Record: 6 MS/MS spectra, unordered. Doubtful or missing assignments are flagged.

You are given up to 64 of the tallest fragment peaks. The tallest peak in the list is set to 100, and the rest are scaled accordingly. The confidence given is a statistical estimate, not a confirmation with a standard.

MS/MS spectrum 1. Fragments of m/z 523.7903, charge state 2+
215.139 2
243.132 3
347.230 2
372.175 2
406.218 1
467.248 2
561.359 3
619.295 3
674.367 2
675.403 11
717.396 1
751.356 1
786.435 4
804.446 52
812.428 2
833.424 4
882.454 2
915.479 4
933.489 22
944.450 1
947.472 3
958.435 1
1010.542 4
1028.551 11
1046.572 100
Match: LEENK(hib)SLK (very likely, 90%)
Modified residues: hydroxyisobutyrylation on K5; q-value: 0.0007; From protein: B-cell receptor-associated protein 31 (Bcap31, Q61335); Protein positions: 177-184
Fragment assignments: 215.139 a2 | 243.132 b2 | 347.230 y3 | 372.175 b3 | 467.248 y7 2+ | 561.359 y4 | 675.403 y5 | 786.435 y6-H2O | 804.446 y6 | 882.454 b7-H2O | 915.479 y7-H2O | 933.489 y7 | 1046.572 p

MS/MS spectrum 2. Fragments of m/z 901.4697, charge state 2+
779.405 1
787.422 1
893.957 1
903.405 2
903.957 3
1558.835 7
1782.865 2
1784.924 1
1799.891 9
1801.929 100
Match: EVHK(cm)QVVDSAYEVIK (long shot, 35%)
Fragment assignments: 779.405 b6 | 787.422 y13 2+ | 1801.929 p

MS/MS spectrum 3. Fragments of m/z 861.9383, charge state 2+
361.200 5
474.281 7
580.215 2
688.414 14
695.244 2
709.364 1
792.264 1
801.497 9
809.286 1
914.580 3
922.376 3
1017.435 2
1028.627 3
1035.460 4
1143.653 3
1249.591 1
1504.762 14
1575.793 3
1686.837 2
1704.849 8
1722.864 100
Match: FASGGC(cam)DNLIK(hib)LWR (very likely, 90%)
Modified residues: carbamidomethylation on C6 and hydroxyisobutyrylation on K11; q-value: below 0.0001; From protein: Protein SEC13 homolog (Sec13, Q9D1M0); Protein positions: 182-195
Fragment assignments: 361.200 y2 | 474.281 y3 | 580.215 b6 | 688.414 y4 | 695.244 b7 | 709.364 y11 2+ | 792.264 b8-NH3 | 801.497 y5 | 809.286 b8 | 914.580 y6 | 922.376 b9 | 1017.435 b10-H2O | 1028.627 y7 | 1035.460 b10 | 1143.653 y8 | 1249.591 b11 | 1504.762 y12 | 1575.793 y13 | 1722.864 p

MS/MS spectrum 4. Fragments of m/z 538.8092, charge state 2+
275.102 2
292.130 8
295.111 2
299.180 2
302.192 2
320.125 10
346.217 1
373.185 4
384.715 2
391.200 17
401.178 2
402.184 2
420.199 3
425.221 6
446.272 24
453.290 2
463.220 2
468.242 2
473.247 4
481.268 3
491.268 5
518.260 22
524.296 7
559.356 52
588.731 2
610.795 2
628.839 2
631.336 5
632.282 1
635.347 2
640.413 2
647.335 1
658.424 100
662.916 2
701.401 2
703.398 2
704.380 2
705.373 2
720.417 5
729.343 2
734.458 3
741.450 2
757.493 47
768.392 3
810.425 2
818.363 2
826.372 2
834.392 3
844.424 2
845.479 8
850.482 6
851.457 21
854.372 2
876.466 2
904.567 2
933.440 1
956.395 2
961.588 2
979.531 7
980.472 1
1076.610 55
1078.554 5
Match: no reliable match

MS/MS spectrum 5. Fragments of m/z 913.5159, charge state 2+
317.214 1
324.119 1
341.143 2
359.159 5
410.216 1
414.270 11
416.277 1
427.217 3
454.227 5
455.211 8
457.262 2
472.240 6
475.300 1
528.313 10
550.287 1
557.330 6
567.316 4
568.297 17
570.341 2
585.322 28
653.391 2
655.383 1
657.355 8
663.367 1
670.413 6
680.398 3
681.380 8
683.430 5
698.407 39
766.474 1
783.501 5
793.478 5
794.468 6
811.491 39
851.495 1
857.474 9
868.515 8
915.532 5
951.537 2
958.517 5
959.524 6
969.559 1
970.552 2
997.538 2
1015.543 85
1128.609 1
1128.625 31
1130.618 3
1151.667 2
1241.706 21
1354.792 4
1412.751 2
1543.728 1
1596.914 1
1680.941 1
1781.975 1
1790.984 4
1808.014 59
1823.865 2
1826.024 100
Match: QTELLLLGTK(lac)ENPGLK (very likely, 90%)
Modified residues: lactylation on K10; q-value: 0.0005; From protein: Peroxisomal sarcosine oxidase (Pipox, Q9D826); Protein positions: 89-104
Fragment assignments: 317.214 y3 | 341.143 b3-H2O | 359.159 b3 | 414.270 y4 | 454.227 b4-H2O | 455.211 b4-NH3 | 457.262 int(TELL) | 472.240 b4 | 528.313 y5 | 557.330 a5 | 567.316 b5-H2O | 568.297 b5-NH3 | 585.322 b5 | 657.355 y6 | 670.413 a6 | 680.398 b6-H2O | 681.380 b6-NH3 | 698.407 b6 | 783.501 a7 | 793.478 b7-H2O | 794.468 b7-NH3 | 811.491 b7 | 857.474 y7 | 868.515 b8 | 958.517 y8 | 969.559 b9 | 997.538 y9-H2O | 1015.543 y9 | 1128.625 y10 | 1151.667 b10-H2O | 1241.706 y11 | 1354.792 y12 | 1412.751 b12 | 1596.914 y14 | 1680.941 y15-NH3 | 1826.024 p

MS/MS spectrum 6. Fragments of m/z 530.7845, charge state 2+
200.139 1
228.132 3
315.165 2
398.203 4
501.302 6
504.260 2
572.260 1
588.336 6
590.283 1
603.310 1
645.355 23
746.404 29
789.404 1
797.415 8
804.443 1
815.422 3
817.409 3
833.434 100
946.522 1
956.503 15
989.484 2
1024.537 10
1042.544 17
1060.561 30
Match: NLSTGSGK(lac)PK (very likely, 90%)
Modified residues: lactylation on K8; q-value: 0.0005; From protein: Glycine N-acyltransferase (Glyat, Q91XE0); Protein positions: 152-161
Fragment assignments: 200.139 a2 | 228.132 b2 | 315.165 b3 | 398.203 b4-H2O | 501.302 y4 | 588.336 y5 | 645.355 y6 | 746.404 y7 | 789.404 a8 | 815.422 y8-H2O | 817.409 b8 | 833.434 y8 | 946.522 y9 | 1060.561 p

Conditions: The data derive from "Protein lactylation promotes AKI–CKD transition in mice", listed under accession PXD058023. The sample was obtained from Mus musculus. Digestion enzyme: trypsin. These spectra were measured on timsTOF Pro. The peak lists were processed by MaxQuant, which moves fragments of known charge to their 1+ m/z.